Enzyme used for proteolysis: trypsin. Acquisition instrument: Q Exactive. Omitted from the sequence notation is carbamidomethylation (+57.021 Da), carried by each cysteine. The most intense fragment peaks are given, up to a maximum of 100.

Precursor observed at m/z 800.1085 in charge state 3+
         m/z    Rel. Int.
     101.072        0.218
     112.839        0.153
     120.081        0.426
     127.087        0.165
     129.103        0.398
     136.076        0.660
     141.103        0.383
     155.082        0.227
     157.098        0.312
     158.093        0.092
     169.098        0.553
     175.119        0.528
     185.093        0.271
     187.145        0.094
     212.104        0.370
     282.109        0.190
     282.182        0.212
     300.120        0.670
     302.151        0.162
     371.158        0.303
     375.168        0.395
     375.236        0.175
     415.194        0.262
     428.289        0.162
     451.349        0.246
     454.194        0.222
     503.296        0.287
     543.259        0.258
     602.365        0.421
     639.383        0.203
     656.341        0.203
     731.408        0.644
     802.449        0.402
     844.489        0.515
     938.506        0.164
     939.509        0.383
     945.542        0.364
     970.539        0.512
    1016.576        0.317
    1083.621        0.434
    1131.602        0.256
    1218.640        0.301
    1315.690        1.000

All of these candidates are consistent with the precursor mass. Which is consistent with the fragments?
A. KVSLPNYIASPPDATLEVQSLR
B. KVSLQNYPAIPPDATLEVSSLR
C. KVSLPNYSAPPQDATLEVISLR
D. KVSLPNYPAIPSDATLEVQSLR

Option D. Counting the matched b and y ions gives 12 for A, 3 for B, 5 for C and 16 for D.

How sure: near certain
Annotation:
ion	m/z
Q immonium	101.072
Y immonium	136.076
internal PA-28	141.103
internal PS-28	157.098
y1-17	158.093
internal PA	169.098
y1	175.119
internal PS	185.093
internal PN	212.104
internal PSD-18	282.109
internal PAI	282.182
internal PSD	300.120
internal PSDA	371.158
internal PNY	375.168
y3	375.236
b4	428.289
y4	503.296
internal PNYPA	543.259
y5	602.365
b6	639.383
internal PNYPAI	656.341
y6	731.408
b7	802.449
y7	844.489
b18-18^2	939.509
y8	945.542
b9	970.539
y9	1016.576
b10	1083.621
y10	1131.602
y11	1218.640
y12	1315.690